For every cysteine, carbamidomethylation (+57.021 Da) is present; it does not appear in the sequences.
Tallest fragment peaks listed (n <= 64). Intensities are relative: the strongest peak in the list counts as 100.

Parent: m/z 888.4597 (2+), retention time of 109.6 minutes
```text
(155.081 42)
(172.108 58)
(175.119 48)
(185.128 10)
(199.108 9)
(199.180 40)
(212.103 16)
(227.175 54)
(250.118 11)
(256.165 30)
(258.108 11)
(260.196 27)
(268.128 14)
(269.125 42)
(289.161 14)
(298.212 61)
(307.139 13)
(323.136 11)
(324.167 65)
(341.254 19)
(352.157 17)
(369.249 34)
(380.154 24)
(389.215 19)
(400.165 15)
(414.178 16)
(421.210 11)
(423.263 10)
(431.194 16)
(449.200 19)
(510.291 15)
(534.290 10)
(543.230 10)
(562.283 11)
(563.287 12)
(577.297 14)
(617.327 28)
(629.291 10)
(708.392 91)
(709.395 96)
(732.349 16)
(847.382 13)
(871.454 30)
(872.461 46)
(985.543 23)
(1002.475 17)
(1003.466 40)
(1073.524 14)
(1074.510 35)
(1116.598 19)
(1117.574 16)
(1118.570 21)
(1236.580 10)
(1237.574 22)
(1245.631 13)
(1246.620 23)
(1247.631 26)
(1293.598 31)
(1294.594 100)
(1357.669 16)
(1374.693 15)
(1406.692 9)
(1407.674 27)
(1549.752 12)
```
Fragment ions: 175.119 (y1), 199.180 (a2), 227.175 (b2), 256.165 (int LAA), 298.212 (b3), 341.254 (a4), 369.249 (b4), 389.215 (y3), 617.327 (y5), 732.349 (y6), 847.382 (y7), 1003.466 (y9), 1074.510 (y10), 1237.574 (y11), 1294.594 (y12), 1407.674 (y13), 1549.752 (y15)
Match: ILAAIGYAGVN(deam)DLDVDR (confident, 99%)
Modified residues: deamidation on N11 | Chemical formula: C78H126N20O27 | Monoisotopic mass: 1774.9101 Da | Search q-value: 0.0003 | Source protein: Arginine biosynthesis bifunctional protein ArgJ (argJ, Q1LIN7) | Position in protein: 325-341 | Observed mass: 1774.905 Da | Order not shown by the fragments: G9-V10, L13-D14, V15-D16

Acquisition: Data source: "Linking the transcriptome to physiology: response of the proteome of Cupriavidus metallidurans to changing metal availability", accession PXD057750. Sample organism: Cupriavidus metallidurans CH34. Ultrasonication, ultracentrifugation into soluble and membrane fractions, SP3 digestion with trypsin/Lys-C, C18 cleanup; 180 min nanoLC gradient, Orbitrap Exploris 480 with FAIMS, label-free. Experimental condition: medium: Tris-buffered mineral salt medium with sodium gluconate. Digestion was done with trypsin. Fragmentation: HCD; instrument: Orbitrap Exploris 480.